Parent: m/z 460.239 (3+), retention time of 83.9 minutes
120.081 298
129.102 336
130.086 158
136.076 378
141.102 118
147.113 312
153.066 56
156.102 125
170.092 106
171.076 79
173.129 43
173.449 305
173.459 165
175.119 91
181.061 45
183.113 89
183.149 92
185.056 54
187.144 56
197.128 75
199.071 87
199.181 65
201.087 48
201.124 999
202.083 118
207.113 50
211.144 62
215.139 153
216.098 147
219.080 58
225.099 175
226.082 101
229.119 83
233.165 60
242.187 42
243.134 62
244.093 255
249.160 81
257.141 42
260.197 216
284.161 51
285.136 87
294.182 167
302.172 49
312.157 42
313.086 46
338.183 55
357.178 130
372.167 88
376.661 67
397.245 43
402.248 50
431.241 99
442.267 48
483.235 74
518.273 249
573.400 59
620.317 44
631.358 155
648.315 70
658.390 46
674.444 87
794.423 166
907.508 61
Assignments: 147.113 = y1 +K, 294.182 = y2 +F, 431.241 = y3 +H, 518.273 = y4 +S, 631.358 = y5 +I, 794.423 = y6 +Y, 907.508 = y7 +I, 229.119 = b2 +DI, 129.102 = y1-18, 130.086 = y1-17, 201.124 = a2, 338.183 = int ISH, 357.178 = int INE, 372.167 = int SHF, 120.081 = immonium F, 136.076 = immonium Y
Peptide: DINEIYISHFK (confidence 0.99)
Formula: C64H95N15O19; Matched intensity: 47%; Bond coverage: 8 of 10; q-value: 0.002; Protein: Capsule polysaccharide biosynthesis protein (HMPREF0397_1949, D5RFG4); Position in protein: 443-453; Residues whose order the peaks leave open: D1-I2, N3-E4

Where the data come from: Sample: Fusobacterium nucleatum subsp. nucleatum ATCC 23726. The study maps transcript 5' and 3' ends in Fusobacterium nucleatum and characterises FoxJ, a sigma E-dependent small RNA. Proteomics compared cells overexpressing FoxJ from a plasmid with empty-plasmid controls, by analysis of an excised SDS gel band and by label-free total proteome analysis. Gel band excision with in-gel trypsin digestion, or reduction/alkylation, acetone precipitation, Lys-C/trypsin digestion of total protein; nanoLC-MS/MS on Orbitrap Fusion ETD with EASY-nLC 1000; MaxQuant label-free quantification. The sample: strain: ATCC 23726; material: cells; genome: NZ_CP028109.1. The digestion used trypsin. For these measurements the instrument was Orbitrap Fusion and fragmentation was done by HCD.